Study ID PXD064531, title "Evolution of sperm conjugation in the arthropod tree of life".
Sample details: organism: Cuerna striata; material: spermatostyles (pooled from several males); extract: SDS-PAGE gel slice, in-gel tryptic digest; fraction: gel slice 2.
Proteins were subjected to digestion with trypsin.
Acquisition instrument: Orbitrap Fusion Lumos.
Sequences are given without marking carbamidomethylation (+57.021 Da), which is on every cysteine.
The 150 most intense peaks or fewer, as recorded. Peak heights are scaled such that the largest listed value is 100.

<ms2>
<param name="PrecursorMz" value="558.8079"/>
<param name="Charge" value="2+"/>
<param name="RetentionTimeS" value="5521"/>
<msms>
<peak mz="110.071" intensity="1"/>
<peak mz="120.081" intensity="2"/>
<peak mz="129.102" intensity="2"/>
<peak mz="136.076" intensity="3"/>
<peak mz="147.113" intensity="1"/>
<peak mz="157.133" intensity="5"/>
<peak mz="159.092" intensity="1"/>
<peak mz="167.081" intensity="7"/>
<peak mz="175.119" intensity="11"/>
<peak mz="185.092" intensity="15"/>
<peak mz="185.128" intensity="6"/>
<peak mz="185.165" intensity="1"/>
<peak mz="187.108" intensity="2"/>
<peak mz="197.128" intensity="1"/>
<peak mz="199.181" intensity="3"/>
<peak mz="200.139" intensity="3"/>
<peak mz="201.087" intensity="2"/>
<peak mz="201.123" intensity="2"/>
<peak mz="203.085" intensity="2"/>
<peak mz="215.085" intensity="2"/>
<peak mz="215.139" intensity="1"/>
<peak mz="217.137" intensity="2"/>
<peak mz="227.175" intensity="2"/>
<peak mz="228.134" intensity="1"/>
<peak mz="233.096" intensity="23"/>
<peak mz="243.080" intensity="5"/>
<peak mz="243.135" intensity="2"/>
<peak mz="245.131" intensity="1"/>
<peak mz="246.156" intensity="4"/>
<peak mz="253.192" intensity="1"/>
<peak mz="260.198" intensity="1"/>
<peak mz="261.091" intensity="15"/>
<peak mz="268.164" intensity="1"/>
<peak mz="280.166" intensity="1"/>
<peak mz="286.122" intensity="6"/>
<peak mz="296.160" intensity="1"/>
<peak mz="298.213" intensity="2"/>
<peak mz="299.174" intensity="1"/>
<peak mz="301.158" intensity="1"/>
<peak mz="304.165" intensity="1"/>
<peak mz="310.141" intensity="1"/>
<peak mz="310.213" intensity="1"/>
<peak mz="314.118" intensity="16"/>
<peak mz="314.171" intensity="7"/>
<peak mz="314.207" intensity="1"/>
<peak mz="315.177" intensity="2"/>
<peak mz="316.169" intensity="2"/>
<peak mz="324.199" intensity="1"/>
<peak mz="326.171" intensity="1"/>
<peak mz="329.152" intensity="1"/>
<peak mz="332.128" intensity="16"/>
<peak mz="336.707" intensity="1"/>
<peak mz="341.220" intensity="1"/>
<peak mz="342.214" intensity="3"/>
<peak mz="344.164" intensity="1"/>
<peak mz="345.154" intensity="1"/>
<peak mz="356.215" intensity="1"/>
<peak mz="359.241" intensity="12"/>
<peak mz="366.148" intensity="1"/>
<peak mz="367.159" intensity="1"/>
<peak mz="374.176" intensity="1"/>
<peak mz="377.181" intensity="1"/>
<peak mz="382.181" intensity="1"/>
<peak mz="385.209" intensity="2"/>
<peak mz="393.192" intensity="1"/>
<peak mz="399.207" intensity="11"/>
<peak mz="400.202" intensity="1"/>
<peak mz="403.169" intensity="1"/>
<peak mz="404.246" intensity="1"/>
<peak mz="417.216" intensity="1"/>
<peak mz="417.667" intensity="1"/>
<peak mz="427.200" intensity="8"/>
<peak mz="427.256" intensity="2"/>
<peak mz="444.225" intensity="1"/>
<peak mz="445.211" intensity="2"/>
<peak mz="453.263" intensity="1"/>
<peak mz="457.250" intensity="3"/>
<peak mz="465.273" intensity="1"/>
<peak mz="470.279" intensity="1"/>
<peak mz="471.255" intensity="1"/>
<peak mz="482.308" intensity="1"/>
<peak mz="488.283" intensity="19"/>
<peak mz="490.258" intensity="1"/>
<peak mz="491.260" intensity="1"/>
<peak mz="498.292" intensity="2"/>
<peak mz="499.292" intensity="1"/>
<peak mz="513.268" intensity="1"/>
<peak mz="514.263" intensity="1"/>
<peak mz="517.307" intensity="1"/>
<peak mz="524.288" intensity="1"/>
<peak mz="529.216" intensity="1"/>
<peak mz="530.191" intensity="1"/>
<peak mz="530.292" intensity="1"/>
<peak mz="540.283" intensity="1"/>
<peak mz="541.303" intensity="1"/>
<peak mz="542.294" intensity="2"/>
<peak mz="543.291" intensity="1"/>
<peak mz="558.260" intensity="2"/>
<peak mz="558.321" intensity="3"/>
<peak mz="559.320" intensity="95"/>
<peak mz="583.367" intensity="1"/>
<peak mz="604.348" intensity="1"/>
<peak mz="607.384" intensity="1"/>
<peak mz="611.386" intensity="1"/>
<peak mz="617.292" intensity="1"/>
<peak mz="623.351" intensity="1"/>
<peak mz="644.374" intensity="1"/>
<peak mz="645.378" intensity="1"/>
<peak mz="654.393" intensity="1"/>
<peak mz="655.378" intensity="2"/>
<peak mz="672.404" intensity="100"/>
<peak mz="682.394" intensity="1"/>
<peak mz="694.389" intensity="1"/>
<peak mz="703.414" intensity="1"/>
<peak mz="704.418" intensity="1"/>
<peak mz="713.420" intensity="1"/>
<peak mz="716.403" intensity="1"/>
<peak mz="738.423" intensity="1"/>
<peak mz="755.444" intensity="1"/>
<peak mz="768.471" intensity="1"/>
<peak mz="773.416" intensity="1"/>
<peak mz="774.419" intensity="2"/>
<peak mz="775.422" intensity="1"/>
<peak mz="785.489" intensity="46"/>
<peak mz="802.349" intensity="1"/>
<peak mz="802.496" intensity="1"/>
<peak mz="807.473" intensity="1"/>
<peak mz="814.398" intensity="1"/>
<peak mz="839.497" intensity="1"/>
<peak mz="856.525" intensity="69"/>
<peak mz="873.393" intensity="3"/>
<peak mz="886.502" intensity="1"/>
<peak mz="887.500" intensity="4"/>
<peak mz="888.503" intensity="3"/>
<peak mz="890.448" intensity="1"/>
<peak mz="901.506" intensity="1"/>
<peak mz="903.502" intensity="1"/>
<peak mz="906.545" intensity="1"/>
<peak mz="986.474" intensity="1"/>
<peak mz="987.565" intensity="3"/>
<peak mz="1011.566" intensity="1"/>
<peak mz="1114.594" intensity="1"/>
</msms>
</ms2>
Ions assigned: internal-AL-CO 157.133, y1 175.119, internal-AL 185.128, internal-LL-CO 199.181, internal-AE 201.087, internal-MA 203.085, internal-EL-CO 215.139, internal-LL 227.175, a2 233.096, b2-H2O 243.080, internal-EL 243.135, y2 246.156, b2 261.091, y5++ 280.166, internal-LAE-H2O 296.160, internal-ALL 298.213, b3-H2O 314.118, internal-LAE 314.171, internal-LAE 13C 315.177, internal-MAL 316.169, b3 332.128, y6++ 336.707, y3-NH3 342.214, y3 359.241, internal-AELA 385.209, a4 417.216, b4-H2O 427.200, internal-LLAE 427.256, b4 445.211, y4-NH3 471.255, y4 488.283, b5-H2O 540.283, y5-NH3 542.294, y6-H2O 654.393, y6-NH3 655.378, y6 672.404, y7 785.489, y8-NH3 839.497, y8 856.525, y9 987.565
ID: EMALLAELAR
Est. probability: 99%
Modifications: none
Theoretical neutral mass: 1115.6009 Da
Mass error: +0.3 ppm
Backbone bonds with an ion: 9 of 9
Looks chimeric with: NILEQLVER [z=2] - b2 228.134, b3 341.220, y5 644.374, y6 773.416, y7 886.502